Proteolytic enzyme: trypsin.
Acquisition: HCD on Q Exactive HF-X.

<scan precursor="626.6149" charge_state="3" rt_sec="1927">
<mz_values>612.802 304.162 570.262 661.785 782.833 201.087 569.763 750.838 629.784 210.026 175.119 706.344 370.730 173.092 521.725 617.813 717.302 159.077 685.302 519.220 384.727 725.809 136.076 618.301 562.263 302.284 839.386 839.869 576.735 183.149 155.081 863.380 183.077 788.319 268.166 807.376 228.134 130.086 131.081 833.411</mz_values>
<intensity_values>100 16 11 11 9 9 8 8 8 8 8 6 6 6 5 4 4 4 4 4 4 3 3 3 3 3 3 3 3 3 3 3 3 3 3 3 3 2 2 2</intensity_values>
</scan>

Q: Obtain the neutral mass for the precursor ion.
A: Subtract 1.00728 from the m/z and multiply the result by 3: 1876.823 Da.

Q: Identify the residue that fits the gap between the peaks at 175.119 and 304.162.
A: The peaks are 129.043 apart, matching glutamate (E) with residue mass 129.043.

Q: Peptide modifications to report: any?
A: Yes. To report: oxidation on M11.

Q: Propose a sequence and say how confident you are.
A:
1. EAINQGLDEEM[+15.9949]GRDER, probability 0.99

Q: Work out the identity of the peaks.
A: y1 at 175.12, y2 at 304.16, y8^2 at 519.22, y9^2 at 576.74, y11^2 at 661.79, y12^2 at 725.81, y13^2 at 782.83, y14^2 at 839.39, b2 at 201.09, y11-CH4SO^2 at 629.78, y12-NH3^2 at 717.30, y13-CH4SO^2 at 750.84, y14-CH4SO^2 at 807.38, b2-H2O at 183.08, a2 at 173.09